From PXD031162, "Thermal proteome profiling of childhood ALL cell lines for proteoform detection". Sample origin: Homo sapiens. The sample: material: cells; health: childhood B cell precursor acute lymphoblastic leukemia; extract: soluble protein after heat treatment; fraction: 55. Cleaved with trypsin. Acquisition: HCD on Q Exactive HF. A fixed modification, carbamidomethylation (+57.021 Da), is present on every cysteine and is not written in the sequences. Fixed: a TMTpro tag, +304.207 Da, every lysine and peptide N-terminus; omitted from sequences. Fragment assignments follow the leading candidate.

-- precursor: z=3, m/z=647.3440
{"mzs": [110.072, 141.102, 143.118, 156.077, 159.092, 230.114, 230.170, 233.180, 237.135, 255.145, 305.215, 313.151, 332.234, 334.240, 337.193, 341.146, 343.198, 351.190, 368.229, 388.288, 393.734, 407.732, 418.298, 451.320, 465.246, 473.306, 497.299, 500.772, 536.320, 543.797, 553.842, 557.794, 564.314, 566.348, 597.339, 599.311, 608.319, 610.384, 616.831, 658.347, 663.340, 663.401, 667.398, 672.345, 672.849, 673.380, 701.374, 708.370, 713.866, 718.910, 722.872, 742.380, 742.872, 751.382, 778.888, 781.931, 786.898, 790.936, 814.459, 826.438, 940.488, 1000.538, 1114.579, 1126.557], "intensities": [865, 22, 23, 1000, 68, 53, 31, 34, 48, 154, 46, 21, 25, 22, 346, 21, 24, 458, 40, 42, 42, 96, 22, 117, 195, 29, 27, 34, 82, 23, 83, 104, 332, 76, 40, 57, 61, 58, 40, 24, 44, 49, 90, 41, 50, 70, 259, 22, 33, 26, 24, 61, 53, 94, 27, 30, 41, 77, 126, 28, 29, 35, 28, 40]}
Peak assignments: imm H at 110.072 | y1 at 156.077 | imm W at 159.092 | internal TQ at 230.114 | y2-H2O at 237.135 | y2 at 255.145 | tag ion at 305.215 | internal TGAL at 343.198 | b3^2 at 351.190 | y3 at 368.229 | b4^2 at 407.732 | b1 at 465.246 | b5^2 at 500.772 | a2 at 536.320 | b6^2 at 557.794 | b2 at 564.314 | y6 at 597.339 | b7-H2O^2 at 599.311 | b7^2 at 608.319 | b8-H2O^2 at 663.340 | b8^2 at 672.345 | b8^2 iso1 at 672.849 | a3 at 673.380 | b3 at 701.374 | y7-NH3 at 708.370 | b9-H2O^2 at 713.866 | b9^2 at 722.872 | b10-H2O^2 at 742.380 | b10-NH3^2 at 742.872 | b10^2 at 751.382 | b11^2 at 786.898 | b4 at 814.459 | y8 at 826.438 | y9 at 940.488 | b5 at 1000.538 | b6 at 1114.579 | y10 at 1126.557
Matches:
- CVHIWNTQTGALVH	99%
Modified residues: only the fixed ones
Molecular formula: C80[13C]7H135N23[15N]2O23S
Monoisotopic mass: 1939.0059 Da
Precursor error: +2.2 ppm
Intensity explained: 77%
Bond coverage: 13 of 13
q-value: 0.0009
Source protein: F-box-like/WD repeat-containing protein TBL1XR1 (TBL1XR1, Q9BZK7)
Position in protein: 465-478
Species: Homo sapiens
Observed mass: 1939.010 Da
Order taken from the database: none